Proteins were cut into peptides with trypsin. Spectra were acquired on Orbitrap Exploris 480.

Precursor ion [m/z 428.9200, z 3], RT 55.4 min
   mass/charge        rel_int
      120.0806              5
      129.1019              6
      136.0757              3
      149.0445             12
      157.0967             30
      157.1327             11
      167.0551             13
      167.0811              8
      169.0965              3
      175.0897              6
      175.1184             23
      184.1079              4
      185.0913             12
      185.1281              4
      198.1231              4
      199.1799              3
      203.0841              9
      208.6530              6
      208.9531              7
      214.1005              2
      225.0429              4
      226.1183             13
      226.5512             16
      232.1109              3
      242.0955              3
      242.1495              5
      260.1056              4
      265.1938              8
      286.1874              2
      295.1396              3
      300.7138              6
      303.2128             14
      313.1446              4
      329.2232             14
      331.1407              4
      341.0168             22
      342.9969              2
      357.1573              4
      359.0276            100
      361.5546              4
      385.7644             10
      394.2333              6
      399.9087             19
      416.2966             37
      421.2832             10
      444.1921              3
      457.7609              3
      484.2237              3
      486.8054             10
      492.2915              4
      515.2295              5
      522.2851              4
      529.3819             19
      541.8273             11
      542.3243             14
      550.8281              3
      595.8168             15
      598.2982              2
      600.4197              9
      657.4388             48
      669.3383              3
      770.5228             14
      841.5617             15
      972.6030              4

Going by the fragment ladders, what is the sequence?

Precursor m/z 428.9200 at 3+ works out to 1283.738 Da neutral mass.

y series, read from the C-terminus, starting from water plus a proton (19.018):
y1 175.1184: +156.1006 = R
y2 303.2128: +128.0944 = K
y3 416.2966: +113.0838 = L/I
y4 529.3819: +113.0853 = L/I
y5 600.4197: +71.0378 = A
y6 657.4388: +57.0191 = G
y7 770.5228: +113.0840 = L/I
y8 841.5617: +71.0389 = A
y9 972.6030: +131.0413 = M
The gap from the last y ion to the whole peptide (MH+) is 312.14, which corresponds to a gap, not read here

b series | from N-terminus | start H+ (1.007):
b2 185.0913: +184.0840 = a gap (could be P + S, in either order)
b3 313.1446: +128.0533 = Q
b4 444.1921: +131.0475 = M
b5 515.2295: +71.0374 = A

What the steps support is (184.0840 Da)QMALGALLKR; they leave the rest open. L is written for L/I.

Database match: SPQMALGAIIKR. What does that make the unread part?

SP accounts for the 184.0840 gap (calc. 184.085).
The whole peptide comes to 1283.738 Da, against 1283.738 measured.

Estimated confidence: very strong
Annotation:
157.0967,a2
157.1327,internal AL-28
167.0811,b2-18
175.0897,internal MA-28
175.1184,y1
185.0913,b2
185.1281,internal AL
198.1231,internal PQ-28
203.0841,internal MA
208.6530,y3^2+
226.1183,internal PQ
232.1109,internal QM-28
242.1495,internal ALG
260.1056,internal QM
265.1938,y4^2+
286.1874,y2-17
295.1396,b3-18
300.7138,y5^2+
303.2128,y2
313.1446,b3
329.2232,y6^2+
331.1407,internal QMA
357.1573,internal PQM
385.7644,y7^2+
399.9087,y11^3+
416.2966,y3
421.2832,y8^2+
444.1921,b4
486.8054,y9^2+
515.2295,b5
529.3819,y4
542.3243,y10-17^2+
550.8281,y10^2+
598.2982,internal PQMALG
600.4197,y5
657.4388,y6
770.5228,y7
841.5617,y8
972.6030,y9